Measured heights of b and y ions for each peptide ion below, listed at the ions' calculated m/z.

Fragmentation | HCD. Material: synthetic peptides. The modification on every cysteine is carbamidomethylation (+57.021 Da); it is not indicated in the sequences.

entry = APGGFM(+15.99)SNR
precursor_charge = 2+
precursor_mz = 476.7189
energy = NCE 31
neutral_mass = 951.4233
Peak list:
169.097,20 b(2)
175.119,7 y(1)
226.119,4 b(3)
262.118,1 y(4)^2+
283.140,1 b(4)
289.162,2 y(2)
335.652,1 y(5)^2+
364.163,1 y(6)^2+
376.194,7 y(3)
392.674,1 y(7)^2+
441.200,100 y(8)^2+
523.229,4 y(4)
577.244,1 b(6)
670.298,4 y(5)
727.319,13 y(6)
784.341,38 y(7)
881.393,3 y(8)

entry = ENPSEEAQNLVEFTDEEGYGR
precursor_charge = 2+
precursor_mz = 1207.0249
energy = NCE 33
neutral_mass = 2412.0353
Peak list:
175.119,19 y(1)
232.140,14 y(2)
244.093,24 b(2)
428.178,5 b(4)
452.225,43 y(4)
557.220,5 b(5)
581.268,16 y(5)
686.263,8 b(6)
710.310,48 y(6)
757.300,7 b(7)
825.337,29 y(7)
926.385,39 y(8)
1073.453,64 y(9)
1112.485,6 b(10)
1202.496,100 y(10)
1301.564,78 y(11)
1414.649,38 y(12)
1528.691,42 y(13)
1656.750,15 y(14)
1727.787,23 y(15)
1856.830,9 y(16)

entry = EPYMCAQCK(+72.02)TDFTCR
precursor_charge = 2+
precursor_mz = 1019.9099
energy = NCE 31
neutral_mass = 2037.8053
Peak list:
175.119,100 y(1)
227.103,48 b(2)
390.166,20 b(3)
521.206,19 b(4)
880.333,13 b(7)
932.854,3 b(14)^2+
1159.487,3 y(8)
1358.583,9 y(10)